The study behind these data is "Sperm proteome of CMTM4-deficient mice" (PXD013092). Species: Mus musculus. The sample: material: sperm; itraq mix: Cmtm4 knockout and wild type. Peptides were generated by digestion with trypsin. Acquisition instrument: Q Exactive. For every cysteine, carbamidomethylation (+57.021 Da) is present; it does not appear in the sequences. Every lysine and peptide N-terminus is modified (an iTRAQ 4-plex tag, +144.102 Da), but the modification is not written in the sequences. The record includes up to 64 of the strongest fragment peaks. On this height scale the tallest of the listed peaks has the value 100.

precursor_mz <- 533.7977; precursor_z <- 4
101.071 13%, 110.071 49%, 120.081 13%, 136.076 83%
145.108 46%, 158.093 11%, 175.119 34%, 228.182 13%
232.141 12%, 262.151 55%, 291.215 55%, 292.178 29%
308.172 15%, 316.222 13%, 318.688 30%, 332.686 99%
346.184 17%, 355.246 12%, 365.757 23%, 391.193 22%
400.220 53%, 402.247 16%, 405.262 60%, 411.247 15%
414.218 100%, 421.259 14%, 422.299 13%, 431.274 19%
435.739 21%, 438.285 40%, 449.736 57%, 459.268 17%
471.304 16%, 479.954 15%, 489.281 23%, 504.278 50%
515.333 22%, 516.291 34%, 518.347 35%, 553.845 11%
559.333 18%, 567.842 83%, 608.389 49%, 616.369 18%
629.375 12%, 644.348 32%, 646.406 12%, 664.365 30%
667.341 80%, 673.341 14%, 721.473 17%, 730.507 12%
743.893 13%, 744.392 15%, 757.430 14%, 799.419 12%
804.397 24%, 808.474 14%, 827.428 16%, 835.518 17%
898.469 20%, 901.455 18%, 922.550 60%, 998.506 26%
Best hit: FIIQSEKPPHYLESR [confident, 99%]
Monoisotopic mass: 2131.1670 Da
Share of listed intensity explained: 45%
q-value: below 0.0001
Source protein: Insulin-degrading enzyme (Ide, Q9JHR7)
Position in protein: 848-862
Taxon: Mus musculus
Measured neutral mass: 2131.162 Da
Stretches of unproven order: S5-K7
Annotated peaks:
- imm(Q), 101.071
- imm(H), 110.071
- imm(F), 120.081
- imm(Y), 136.076
- tag ion, 145.108
- y1-NH3, 158.093
- y1, 175.119
- y2, 262.151
- b1, 292.178
- y3, 391.193
- internal EK, 402.247
- b2, 405.262
- b10³⁺, 489.281
- y4, 504.278
- b3, 518.347
- b7-NH3²⁺, 559.333
- b7²⁺, 567.842
- b8²⁺, 616.369
- b4-NH3, 629.375
- b4, 646.406
- y5, 667.341
- y11²⁺, 743.893
- y11²⁺ iso1, 744.392
- y6, 804.397
- y7, 901.455
- y8, 998.506